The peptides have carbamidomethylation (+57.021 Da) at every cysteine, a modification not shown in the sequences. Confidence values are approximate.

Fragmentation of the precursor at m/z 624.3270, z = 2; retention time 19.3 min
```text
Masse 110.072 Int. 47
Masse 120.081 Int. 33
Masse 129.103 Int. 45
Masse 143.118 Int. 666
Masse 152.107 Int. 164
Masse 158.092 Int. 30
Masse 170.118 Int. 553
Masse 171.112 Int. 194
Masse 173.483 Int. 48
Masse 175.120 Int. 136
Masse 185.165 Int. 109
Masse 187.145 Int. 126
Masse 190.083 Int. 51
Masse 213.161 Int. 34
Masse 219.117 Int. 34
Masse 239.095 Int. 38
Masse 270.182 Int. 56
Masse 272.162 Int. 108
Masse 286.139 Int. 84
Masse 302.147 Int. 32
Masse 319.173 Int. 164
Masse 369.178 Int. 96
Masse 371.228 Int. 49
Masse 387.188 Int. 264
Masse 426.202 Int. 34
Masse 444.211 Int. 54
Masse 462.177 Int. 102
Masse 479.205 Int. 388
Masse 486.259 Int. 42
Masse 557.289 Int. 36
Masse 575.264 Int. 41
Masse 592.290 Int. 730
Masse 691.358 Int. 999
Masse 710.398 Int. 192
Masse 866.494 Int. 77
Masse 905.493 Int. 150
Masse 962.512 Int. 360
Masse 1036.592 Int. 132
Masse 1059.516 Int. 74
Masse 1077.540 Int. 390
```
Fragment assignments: 175.120 -> y1, 319.173 -> y3, 479.205 -> y4, 592.290 -> y5, 691.358 -> y6, 905.493 -> y7, 962.512 -> y8, 1077.540 -> y9, 171.112 -> b2, 286.139 -> b3, 557.289 -> b5, 158.092 -> y1-NH3, 302.147 -> y3-NH3, 462.177 -> y4-NH3, 575.264 -> y5-NH3, 143.118 -> a2, 185.165 -> internal-VI-CO, 213.161 -> internal-VI, 272.162 -> internal-GK[hydroxyisobutyryl], 371.228 -> internal-GK[hydroxyisobutyryl]V, 387.188 -> internal-DGK[hydroxyisobutyryl], 486.259 -> internal-DGK[hydroxyisobutyryl]V
Proposed peptide: GLDGK[hydroxyisobutyryl]VICGSR
Probability correct: 0.90
Calculated mass: 1246.6340 Da; Precursor mass error: +4.4 ppm; Intensity explained: 73%; Bonds covered: 8 of 10; Organism: Mus musculus; Measured neutral mass: 1246.639 Da; Order not shown by the fragments: G1-L2, G9-S10

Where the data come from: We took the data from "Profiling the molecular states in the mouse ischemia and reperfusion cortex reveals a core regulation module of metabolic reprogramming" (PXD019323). The sample comes from Mus musculus. Brain tissue lysed in 8 M urea, reduced, alkylated, trypsin digested; lactylpeptides enriched with pan anti-lactyllysine antibody beads; nanoLC (EASY-nLC 1000, 15 cm C18) on Q Exactive Plus, DDA top 12. Digest: trypsin. Fragmentation by HCD; spectra measured on Q Exactive Plus.